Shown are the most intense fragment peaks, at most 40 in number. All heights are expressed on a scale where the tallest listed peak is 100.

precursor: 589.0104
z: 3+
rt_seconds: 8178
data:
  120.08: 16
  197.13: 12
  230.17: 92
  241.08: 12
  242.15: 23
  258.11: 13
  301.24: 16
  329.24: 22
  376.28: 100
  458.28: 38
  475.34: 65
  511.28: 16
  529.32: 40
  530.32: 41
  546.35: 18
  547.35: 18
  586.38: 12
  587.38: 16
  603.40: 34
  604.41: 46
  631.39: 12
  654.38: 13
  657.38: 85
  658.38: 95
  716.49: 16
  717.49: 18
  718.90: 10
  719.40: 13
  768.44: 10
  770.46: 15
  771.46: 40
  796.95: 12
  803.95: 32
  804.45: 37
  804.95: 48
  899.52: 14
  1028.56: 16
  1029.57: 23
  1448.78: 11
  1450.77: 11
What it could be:
1. [TMT6plex]-VEAQLQELQVK[TMT6plex] + a sodium ion in place of a proton (+21.982 Da) (site open) (90%)
Protein match: Myosin-9 (MYH9, P35579)
Location: 1250-1260
Precursor neutral mass: 1764.009 Da
Annotated peaks:
230.17	tag ion
301.24	a_1
329.24	b_1
376.28	y_1
458.28	b_2
475.34	y_2
529.32	b_3
586.38	y_3-NH3
603.40	y_3
654.38	y_9(2+)
657.38	b_4
716.49	y_4
718.90	y_10(2+)
719.40	y_10(2+) M+1
770.46	b_5

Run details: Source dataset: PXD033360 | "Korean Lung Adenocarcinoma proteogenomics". Organism of origin: Homo sapiens. Conditions of this sample: material: lung tissue; clinical group: never-smoker lung adenocarcinoma without EGFR or ALK alteration; extract: tryptic peptides, high-pH reversed-phase fraction, global proteome; fraction: 12. The digestion used trypsin. Precursors were fragmented using HCD; instrument: Q Exactive.